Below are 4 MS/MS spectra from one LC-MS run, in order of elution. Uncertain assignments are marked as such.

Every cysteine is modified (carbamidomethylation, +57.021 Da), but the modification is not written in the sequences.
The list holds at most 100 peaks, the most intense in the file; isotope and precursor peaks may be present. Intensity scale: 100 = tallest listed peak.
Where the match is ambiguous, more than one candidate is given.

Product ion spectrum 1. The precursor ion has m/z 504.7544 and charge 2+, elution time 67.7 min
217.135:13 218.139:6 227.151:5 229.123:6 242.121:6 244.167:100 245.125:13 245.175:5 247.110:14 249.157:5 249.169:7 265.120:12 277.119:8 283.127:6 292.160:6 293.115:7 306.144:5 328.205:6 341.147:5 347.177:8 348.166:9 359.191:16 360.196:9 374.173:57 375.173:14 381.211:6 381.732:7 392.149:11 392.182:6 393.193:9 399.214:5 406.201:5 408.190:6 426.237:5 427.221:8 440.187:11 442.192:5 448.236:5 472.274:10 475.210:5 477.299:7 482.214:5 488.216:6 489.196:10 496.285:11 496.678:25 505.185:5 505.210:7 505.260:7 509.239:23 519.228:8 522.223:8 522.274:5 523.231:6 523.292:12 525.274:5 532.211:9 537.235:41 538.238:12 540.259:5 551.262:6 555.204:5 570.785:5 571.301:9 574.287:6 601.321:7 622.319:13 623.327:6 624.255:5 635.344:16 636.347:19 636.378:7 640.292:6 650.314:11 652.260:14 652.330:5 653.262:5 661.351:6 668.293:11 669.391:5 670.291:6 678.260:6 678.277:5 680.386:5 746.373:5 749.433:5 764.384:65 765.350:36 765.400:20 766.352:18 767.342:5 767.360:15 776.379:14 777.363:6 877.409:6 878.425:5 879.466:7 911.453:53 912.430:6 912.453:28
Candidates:
1. PFEYIDPK	very high
Molecular formula: C49H69N9O14
Backbone bonds with an ion: 6 of 7
Measured neutral mass: 1007.494 Da
Labelled peaks: 244.167 y2; 764.384 y6; 374.173 b3; 911.453 y7; 537.235 b4; 765.350 b6; 912.453 y7 iso1; 509.239 a4; 766.352 b6 iso1; 359.191 y3; 635.344 y5; 767.360 b6 iso2; 375.173 b3 iso1; 245.125 b2; 217.135 a2; 265.120 EY-CO internal; 538.238 b4 iso1; 650.314 b5; 472.274 y4; 277.119 FE internal; 519.228 b4-H2O; 293.115 EY internal; 392.182 YID internal; 406.201 EYI internal; 746.373 y6-H2O

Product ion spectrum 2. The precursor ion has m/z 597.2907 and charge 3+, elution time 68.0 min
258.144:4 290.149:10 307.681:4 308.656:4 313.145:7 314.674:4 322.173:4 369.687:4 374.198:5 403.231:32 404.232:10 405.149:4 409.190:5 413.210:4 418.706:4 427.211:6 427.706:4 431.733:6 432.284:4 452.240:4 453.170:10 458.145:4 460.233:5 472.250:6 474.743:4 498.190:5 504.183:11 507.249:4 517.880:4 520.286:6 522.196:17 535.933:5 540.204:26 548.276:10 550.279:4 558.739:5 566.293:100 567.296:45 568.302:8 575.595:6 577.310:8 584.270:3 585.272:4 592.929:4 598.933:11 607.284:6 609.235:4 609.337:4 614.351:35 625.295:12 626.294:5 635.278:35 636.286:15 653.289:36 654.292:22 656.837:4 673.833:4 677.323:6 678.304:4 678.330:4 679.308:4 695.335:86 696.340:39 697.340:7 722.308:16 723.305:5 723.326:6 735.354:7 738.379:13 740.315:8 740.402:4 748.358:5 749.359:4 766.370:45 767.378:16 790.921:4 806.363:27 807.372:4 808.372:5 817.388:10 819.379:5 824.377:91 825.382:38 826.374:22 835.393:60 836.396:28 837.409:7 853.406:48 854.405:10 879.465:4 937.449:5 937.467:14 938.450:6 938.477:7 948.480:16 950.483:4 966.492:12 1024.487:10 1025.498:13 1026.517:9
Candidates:
1. (pyro)-EEQGNLISLEEYIDR	moderate
Measured neutral mass: 1788.850 Da
Labelled peaks: 566.293 y4; 824.377 y6; 695.335 y5; 835.393 b8-H2O; 853.406 b8; 766.370 b7; 567.296 y4 iso1; 696.340 y5 iso1; 825.382 y6 iso1; 653.289 b6; 635.278 b6-H2O; 403.231 y3; 836.396 b8-H2O iso1; 806.363 y6-H2O; 540.204 b5; 654.292 b6 iso1; 522.196 b5-H2O; 767.378 b7 iso1; 948.480 b9-H2O; 636.286 b6-H2O iso1; 937.467 y7; 738.379 a7; 966.492 b9; 625.295 a6; 548.276 y4-H2O; 404.232 y3 iso1; 1024.487 y8; 854.405 b8 iso1; 290.149 y2; 568.302 y4 iso2; 697.340 y5 iso2; 938.477 y7 iso1; 677.323 y5-H2O; 748.358 b7-H2O; 626.294 a6 iso1; 460.233 y7-H2O++; 678.304 y5-NH3; 678.330 y5-H2O iso1; 749.359 b7-H2O iso1; 807.372 y6-H2O iso1

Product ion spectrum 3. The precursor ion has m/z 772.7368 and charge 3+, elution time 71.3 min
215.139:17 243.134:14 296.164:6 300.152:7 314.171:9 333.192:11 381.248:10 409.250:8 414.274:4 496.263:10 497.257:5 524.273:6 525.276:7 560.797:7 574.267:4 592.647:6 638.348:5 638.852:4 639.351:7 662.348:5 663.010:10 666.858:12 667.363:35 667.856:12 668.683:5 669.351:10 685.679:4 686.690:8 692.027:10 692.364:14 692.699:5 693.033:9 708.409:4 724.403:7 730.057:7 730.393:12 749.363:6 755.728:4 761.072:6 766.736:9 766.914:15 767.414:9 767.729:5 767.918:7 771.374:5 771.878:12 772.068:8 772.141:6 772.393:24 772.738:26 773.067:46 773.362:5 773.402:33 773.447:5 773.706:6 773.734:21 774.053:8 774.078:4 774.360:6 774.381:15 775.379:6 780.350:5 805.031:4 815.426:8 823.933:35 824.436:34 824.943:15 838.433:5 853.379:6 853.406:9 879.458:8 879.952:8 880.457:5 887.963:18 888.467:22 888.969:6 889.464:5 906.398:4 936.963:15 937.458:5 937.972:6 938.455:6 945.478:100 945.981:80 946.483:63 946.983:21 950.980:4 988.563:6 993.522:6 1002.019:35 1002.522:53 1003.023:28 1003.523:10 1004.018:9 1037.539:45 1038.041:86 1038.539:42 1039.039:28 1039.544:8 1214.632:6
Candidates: not identified
Measured neutral mass: 2315.189 Da

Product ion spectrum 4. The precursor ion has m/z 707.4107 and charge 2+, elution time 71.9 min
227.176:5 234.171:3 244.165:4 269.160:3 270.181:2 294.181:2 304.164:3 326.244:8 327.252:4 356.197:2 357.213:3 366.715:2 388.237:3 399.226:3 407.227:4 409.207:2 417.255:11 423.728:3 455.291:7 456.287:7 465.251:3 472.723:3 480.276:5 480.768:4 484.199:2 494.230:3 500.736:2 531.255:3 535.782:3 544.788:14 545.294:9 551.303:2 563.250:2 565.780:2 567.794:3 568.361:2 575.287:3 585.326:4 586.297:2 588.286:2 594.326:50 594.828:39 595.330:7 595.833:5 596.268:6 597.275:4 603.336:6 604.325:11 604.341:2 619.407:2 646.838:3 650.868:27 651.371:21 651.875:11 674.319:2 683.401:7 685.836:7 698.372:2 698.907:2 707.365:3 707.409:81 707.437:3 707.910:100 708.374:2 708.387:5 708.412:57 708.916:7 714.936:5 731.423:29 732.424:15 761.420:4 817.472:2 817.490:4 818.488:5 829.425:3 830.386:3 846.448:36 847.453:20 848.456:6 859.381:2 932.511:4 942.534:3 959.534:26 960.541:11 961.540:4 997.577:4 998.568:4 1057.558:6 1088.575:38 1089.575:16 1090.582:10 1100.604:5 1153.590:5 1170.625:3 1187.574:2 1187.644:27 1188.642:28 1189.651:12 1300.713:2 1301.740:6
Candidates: unknown
Measured neutral mass: 1412.807 Da

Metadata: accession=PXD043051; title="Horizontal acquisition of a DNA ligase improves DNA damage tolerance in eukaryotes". The sample was sourced from Adineta vaga. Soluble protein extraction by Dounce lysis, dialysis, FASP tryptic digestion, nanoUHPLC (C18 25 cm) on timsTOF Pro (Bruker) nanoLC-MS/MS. Recorded for this sample: material: whole animal soluble protein extract. Proteins were digested with trypsin. The experiment used timsTOF Pro as its mass spectrometer.